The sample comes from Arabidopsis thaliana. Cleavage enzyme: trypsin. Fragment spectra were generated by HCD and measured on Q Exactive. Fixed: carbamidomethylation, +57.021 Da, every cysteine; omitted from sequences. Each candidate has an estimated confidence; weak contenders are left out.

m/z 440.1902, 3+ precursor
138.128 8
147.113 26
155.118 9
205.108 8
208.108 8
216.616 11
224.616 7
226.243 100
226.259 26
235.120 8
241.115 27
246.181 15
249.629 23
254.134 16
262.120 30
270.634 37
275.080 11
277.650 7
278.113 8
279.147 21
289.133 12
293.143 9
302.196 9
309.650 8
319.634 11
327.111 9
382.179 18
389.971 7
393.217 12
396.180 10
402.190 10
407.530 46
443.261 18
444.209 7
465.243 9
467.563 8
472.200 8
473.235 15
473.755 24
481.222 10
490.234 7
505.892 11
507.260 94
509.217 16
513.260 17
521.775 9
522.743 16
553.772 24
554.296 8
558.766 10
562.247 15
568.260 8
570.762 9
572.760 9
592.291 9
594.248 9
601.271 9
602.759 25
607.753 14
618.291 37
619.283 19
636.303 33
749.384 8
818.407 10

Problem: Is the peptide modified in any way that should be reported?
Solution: Yes, record phosphorylation on S4 and oxidation on M8.

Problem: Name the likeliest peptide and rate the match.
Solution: NCKS[Phospho]LENM[Oxidation]VK
How sure: secure
Could also be: none

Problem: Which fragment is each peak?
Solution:
| m/z | ion |
|---|---|
| 147.11 | y1 |
| 246.18 | y2 |
| 393.22 | y3 |
| 507.26 | y4 |
| 254.13 | y4(2+) |
| 636.30 | y5 |
| 749.38 | y6 |
| 522.74 | y8(2+) |
| 602.76 | y9(2+) |
| 275.08 | b2 |
| 443.26 | y4-CH4SO |
| 490.23 | y4-NH3 |
| 618.29 | y5-H2O |
| 309.65 | y5-H2O(2+) |
| 818.41 | y7-H3PO4 |
| 473.76 | y8-H3PO4(2+) |
| 553.77 | y9-H3PO4(2+) |
| 570.76 | y9-CH4SO(2+) |
| 594.25 | y9-NH3(2+) |
| 472.20 | b4-H3PO4 |
| 293.14 | b5-H3PO4(2+) |
| 407.53 | parent-H3PO4(3+) |
| 289.13 | internal CK |